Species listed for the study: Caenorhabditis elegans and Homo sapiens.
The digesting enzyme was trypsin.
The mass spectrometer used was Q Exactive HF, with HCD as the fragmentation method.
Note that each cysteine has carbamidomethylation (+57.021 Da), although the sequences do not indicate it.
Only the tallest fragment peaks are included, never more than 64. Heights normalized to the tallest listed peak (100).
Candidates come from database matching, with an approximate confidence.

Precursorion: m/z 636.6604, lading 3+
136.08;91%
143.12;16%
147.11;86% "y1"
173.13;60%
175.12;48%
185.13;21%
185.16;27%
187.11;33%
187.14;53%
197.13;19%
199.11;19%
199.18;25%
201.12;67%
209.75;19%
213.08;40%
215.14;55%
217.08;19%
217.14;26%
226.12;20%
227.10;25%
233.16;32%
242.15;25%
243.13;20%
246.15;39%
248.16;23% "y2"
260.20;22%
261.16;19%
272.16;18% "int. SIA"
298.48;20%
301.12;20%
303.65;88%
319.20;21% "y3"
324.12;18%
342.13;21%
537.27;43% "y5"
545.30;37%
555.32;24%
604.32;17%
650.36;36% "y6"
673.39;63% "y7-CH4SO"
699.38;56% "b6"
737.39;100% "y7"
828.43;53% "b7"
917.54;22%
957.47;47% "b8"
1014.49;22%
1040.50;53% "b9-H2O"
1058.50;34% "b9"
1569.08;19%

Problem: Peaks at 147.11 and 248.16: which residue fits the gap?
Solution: The difference is 101.05, which corresponds to threonine (T), residue mass 101.05.

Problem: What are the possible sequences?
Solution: NSDRLIEETISIAM[Oxidation]ATK (99%)